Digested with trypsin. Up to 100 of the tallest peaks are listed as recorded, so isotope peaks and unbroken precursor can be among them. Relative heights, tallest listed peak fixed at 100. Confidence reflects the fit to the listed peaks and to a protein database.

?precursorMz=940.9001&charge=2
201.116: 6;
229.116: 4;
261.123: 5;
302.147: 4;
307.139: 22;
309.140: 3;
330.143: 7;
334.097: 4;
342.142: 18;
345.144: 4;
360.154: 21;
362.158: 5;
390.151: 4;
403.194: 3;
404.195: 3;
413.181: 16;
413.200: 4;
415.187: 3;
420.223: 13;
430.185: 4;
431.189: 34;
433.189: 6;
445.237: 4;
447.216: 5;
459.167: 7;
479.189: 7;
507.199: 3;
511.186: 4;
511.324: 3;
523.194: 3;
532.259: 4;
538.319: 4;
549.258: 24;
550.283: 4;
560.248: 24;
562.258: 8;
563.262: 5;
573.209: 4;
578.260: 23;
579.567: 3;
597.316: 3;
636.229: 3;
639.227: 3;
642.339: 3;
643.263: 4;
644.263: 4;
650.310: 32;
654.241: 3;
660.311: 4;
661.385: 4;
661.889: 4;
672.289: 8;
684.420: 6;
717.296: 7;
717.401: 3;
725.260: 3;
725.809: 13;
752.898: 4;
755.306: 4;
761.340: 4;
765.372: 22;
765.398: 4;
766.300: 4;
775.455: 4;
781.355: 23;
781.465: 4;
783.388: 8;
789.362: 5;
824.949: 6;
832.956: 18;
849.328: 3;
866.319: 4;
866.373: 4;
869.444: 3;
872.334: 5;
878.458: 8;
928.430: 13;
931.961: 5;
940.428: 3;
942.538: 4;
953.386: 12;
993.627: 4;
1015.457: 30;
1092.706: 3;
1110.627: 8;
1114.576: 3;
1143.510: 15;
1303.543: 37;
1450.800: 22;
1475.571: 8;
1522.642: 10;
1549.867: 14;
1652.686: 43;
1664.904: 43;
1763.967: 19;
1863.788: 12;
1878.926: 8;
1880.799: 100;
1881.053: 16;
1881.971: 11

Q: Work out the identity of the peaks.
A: 229.116 (b2); 307.139 (y2); 342.142 (b3-H2O); 360.154 (b3); 403.194 (y3-NH3); 413.181 (b4-H2O); 420.223 (y3); 431.189 (b4); 507.199 (int. AFC(cam)Q); 523.194 (int. FC(cam)QS); 549.258 (y4); 560.248 (b5-H2O); 578.260 (b5); 643.263 (y10-H2O²⁺); 650.310 (y5); 717.296 (y11-NH3²⁺); 725.809 (y11²⁺); 761.340 (y12²⁺); 781.355 (y6); 849.328 (b7-NH3); 928.430 (y7); 953.386 (b8); 1015.457 (y8); 1143.510 (y9); 1303.543 (y10); 1652.686 (y13); 1880.799 (prec)

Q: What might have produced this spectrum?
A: EVMAFC(cam)QSFMTELC(cam)K 99%

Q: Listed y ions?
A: y2, y3, y4, y5, y6, y7, y8, y9, y10, y11, y12 and y13.

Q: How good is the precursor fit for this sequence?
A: Error -6.4 ppm vs. calculated m/z 940.9061.

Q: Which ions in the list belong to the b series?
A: b2, b3, b4, b5 and b8.